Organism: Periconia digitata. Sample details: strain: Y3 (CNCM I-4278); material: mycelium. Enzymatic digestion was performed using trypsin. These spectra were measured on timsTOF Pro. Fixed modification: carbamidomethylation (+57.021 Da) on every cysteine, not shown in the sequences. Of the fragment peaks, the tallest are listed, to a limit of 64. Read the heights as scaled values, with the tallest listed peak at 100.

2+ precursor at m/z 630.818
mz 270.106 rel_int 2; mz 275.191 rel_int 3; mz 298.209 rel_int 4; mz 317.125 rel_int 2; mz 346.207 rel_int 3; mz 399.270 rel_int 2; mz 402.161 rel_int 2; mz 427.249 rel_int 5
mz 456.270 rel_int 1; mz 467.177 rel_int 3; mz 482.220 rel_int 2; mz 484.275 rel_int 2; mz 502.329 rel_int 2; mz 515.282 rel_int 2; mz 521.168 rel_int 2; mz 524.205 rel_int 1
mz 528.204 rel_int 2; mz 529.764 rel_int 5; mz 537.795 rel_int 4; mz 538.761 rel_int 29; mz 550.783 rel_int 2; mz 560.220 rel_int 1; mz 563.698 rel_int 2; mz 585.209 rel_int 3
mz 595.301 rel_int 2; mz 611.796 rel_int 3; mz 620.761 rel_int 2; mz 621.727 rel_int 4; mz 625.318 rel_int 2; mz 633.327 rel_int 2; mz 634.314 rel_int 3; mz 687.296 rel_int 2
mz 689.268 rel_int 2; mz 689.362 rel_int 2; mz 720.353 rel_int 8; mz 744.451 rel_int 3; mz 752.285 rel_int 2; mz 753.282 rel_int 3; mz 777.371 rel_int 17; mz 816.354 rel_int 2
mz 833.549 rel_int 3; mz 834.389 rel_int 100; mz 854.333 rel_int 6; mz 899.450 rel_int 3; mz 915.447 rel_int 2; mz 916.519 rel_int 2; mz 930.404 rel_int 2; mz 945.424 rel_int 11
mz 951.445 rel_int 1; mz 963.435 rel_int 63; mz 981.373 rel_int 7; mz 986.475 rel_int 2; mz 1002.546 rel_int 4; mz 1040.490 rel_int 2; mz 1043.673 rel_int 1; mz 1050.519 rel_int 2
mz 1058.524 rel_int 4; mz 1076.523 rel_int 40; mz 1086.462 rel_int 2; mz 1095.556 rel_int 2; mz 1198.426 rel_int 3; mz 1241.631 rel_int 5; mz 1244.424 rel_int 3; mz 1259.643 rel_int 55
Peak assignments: 298.209 = b3, 346.207 = y3, 427.249 = b4, 482.220 = y10^2+, 484.275 = b5, 529.764 = y11-H2O^2+, 538.761 = y11^2+, 595.301 = y12^2+, 633.327 = y6, 720.353 = y7, 777.371 = y8, 834.389 = y9, 915.447 = b10, 945.424 = y10-H2O, 963.435 = y10, 986.475 = b11, 1058.524 = y11-H2O, 1076.523 = y11
Candidates:
  AILEGGSSEAAQK, probability 0.99
Modifications: none
Calculated monoisotopic mass: 1259.6357 Da
Backbone bonds with an ion: 9 of 12
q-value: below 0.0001
Organism: Periconia digitata
Precursor neutral mass: 1259.621 Da
Order not fixed by the main ion series: S8-A10, Q12-K13